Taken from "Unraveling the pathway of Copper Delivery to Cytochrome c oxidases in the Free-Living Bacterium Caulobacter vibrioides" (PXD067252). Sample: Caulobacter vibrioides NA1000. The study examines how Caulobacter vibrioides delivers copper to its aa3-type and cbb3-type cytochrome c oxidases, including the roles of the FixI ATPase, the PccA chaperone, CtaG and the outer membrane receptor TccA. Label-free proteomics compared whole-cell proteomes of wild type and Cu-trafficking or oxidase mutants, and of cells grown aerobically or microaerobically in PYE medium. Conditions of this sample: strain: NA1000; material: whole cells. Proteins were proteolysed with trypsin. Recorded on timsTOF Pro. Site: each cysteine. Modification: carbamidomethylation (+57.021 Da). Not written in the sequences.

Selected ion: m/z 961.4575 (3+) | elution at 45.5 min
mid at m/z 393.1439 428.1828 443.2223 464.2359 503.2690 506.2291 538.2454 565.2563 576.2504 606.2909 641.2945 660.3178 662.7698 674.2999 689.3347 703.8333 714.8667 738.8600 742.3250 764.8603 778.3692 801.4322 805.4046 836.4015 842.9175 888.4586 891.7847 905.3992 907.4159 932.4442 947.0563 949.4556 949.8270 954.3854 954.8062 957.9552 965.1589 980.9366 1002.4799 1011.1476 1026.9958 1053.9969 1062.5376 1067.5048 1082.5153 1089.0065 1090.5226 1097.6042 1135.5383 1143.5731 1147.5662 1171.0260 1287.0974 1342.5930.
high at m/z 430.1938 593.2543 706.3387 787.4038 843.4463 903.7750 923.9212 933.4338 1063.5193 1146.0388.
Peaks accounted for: 464.2359 (y_3); 778.3692 (y_5); 1062.5376 (y_8); 1089.0065 (y_20++); 932.4442 (y_25+++); 430.1938 (b_4); 593.2543 (b_5); 706.3387 (b_6); 805.4046 (b_7); 787.4038 (b_7-H2O); 888.4586 (b_8-H2O); 1002.4799 (b_9-H2O); 565.2563 (a_5)
Ranking:
#1 SLNDYIVTNPGDGGAAQFVQGQWWMK: strong, 90%
PTMs: none; Chemical formula: C130H188N34O39S; Explained intensity: 25%; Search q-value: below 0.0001; Source protein: TonB-dependent receptor (CCNA_00028, A0A0H3C5S7); Protein positions: 335-360; Neutral mass: 2881.351 Da